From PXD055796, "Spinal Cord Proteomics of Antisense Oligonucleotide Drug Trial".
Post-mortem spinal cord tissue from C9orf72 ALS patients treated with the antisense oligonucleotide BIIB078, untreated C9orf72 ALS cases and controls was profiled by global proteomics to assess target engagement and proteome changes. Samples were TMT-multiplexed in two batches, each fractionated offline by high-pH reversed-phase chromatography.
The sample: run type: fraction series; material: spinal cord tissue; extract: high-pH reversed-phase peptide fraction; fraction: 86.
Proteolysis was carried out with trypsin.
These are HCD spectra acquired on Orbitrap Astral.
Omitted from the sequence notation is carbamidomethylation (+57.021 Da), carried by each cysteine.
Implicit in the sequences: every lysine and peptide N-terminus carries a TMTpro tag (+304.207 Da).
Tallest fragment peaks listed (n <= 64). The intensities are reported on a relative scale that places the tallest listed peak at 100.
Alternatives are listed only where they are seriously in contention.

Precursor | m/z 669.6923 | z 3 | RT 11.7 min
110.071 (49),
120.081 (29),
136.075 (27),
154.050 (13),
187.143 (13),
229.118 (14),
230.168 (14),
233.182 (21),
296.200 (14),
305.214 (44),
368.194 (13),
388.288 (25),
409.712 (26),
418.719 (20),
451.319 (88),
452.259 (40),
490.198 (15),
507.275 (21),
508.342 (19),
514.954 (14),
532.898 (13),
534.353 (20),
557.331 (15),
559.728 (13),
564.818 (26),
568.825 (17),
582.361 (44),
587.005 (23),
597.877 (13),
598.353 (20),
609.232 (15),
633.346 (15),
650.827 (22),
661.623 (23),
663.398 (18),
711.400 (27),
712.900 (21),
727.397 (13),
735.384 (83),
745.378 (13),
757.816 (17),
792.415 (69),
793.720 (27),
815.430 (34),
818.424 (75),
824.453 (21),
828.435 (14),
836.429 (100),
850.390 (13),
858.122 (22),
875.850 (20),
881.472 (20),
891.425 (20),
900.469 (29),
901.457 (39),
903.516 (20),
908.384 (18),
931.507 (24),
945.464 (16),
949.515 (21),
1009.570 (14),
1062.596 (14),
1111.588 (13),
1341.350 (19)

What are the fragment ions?
m/z 305.21: intact tag
m/z 451.32: y(1)
m/z 507.28: b(2)
m/z 582.36: y(2)
m/z 711.40: y(3)
m/z 735.38: b(4)
m/z 818.42: b(5)-H2O
m/z 836.43: b(5)
m/z 881.47: y(5)-CH4SO
m/z 931.51: b(6)-H2O
m/z 945.46: y(5)
m/z 949.52: b(6)
m/z 1062.60: b(7)

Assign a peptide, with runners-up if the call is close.
SDLDTLLSM(+15.99)EMK [high, 85%]; SDLDTLLSMEM(+15.99)K [very low, 10%]